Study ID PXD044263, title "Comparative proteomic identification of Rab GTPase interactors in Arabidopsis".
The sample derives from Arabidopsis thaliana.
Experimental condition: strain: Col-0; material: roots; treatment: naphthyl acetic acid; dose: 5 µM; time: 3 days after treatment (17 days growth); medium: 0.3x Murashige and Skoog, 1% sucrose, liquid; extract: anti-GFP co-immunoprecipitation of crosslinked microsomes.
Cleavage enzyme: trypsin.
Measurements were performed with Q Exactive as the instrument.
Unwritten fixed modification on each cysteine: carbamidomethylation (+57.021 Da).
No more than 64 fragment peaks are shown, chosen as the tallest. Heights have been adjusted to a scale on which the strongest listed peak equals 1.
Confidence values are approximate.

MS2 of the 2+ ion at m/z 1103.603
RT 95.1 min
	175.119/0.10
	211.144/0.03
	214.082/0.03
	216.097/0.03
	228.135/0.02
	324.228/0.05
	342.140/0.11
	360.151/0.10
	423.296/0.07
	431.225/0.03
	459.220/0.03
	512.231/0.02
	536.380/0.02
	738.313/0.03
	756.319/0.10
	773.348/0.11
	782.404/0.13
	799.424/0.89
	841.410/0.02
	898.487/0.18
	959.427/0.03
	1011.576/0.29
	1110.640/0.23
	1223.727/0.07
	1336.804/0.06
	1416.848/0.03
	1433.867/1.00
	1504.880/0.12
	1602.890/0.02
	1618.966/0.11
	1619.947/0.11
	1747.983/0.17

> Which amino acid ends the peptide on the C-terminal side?
Residue: arginine (R).

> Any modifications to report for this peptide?
Negative.

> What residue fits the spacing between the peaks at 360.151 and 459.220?
The separation is 99.069, consistent with valine (V) at residue mass 99.068.

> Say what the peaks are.
175.119 → y1 +R
799.424 → y6
898.487 → y7 +V
1011.576 → y8 +L
1110.640 → y9 +V
1223.727 → y10 +L
1336.804 → y11 +L
1433.867 → y12 +P
1504.880 → y13 +A
1618.966 → y14 +N
1747.983 → y15 +E
360.151 → b4
459.220 → b5 +V
773.348 → b8 +ENA
782.404 → y6-NH3
1416.848 → y12-NH3
214.082 → b3-H2O
342.140 → b4-H2O
756.319 → b8-NH3
431.225 → a5
211.144 → internal PL
216.097 → internal SQ
228.135 → internal QV
324.228 → internal PLL
423.296 → internal PLLV
536.380 → internal PLLVL

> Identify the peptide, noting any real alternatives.
SGSQVENAPLLVLVPNNWLR
Confidence: confident, 99%
Also possible: none